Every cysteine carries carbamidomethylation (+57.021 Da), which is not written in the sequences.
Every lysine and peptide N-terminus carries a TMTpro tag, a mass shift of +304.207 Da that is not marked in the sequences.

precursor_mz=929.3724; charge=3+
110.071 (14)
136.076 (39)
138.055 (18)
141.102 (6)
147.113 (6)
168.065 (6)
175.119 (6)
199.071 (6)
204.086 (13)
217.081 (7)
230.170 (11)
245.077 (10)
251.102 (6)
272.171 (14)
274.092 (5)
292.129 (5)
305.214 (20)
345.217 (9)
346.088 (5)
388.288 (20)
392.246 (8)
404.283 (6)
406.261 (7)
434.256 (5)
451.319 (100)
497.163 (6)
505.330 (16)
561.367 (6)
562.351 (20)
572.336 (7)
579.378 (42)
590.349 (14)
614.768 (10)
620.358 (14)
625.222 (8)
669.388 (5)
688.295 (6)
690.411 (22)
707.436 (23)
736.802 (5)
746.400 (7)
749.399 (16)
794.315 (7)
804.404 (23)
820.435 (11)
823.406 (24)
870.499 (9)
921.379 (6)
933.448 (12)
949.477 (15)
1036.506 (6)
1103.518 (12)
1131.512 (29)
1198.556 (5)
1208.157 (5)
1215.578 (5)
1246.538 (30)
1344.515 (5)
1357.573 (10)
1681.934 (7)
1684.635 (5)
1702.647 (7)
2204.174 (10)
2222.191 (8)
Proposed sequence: SLDS(+79.97)DES(+79.97)EDEDDDYQQK (99%)
Modifications: phosphorylation on S4 and phosphorylation on S7
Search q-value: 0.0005
Source protein: 28 kDa heat- and acid-stable phosphoprotein (Pdap1, Q62785)
Residues: 57-73
Taxon: Rattus norvegicus
Order not fixed by the main ion series: S4-E10
Fragment matches: 136.076 -> imm(Y) | 217.081 -> DE-CO internal | 245.077 -> DE internal | 292.129 -> YQ internal | 305.214 -> cleaved tag | 346.088 -> DDD internal | 392.246 -> b1 | 451.319 -> y1 | 505.330 -> b2 | 561.367 -> y2-H2O | 562.351 -> y2-NH3 | 579.378 -> y2 | 620.358 -> b3 | 690.411 -> y3-NH3 | 707.436 -> y3 | 804.404 -> b5-H3PO4 | 870.499 -> y4 | 933.448 -> b6-H3PO4 | 1198.556 -> y7-NH3 | 1215.578 -> y7 | 1344.515 -> b9-H3PO4

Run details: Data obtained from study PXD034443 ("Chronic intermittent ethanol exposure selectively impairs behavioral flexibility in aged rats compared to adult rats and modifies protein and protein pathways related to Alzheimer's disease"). Derived from Rattus norvegicus. Recorded for this sample: material: hippocampus; time: young adult (8 weeks old at start); extract: phosphopeptide enrichment; tmt mix: ethanol gavage and water gavage rats; fraction: 3. The digestion used trypsin. Note that the instrument was Q Exactive HF.